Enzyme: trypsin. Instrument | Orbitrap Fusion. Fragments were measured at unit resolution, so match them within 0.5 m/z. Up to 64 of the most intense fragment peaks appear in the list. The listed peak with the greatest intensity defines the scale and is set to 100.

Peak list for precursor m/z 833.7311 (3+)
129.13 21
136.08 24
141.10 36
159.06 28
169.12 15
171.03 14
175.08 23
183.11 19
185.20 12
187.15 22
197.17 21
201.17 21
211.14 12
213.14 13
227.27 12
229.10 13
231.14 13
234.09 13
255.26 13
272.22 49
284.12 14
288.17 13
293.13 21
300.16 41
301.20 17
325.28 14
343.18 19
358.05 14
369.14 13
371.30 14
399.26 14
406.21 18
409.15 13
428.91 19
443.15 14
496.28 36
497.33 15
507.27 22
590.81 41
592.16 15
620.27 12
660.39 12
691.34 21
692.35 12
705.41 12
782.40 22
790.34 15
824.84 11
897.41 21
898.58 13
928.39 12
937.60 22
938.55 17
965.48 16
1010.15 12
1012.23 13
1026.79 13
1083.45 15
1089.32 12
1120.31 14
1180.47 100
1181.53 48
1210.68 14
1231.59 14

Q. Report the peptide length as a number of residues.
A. Length: 22 residues.

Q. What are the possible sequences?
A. LWYELLTESALPADDNGDSPHR
Assignment confidence: 0.99

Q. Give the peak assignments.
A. 136.08 -> Imm-Y, 159.06 -> Imm-W, 175.08 -> y1, 272.22 -> a2, 300.16 -> b2, 409.15 -> y3, 496.28 -> y4, 497.33 -> y4+i, 590.81 -> y11^2, 660.39 -> b11^2, 705.41 -> b5, 782.40 -> y7, 897.41 -> y8, 898.58 -> y8+i, 1010.15 -> y19-18^2, 1083.45 -> y10, 1180.47 -> y11, 1181.53 -> y11+i

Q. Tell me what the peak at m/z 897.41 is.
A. m/z 897.41 is labelled y8, which refers to the last 8 residues (DNGDSPHR), charge 1+.

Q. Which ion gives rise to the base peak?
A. m/z 1180.47 = y11; the last 11 residues (PADDNGDSPHR), charge 1+.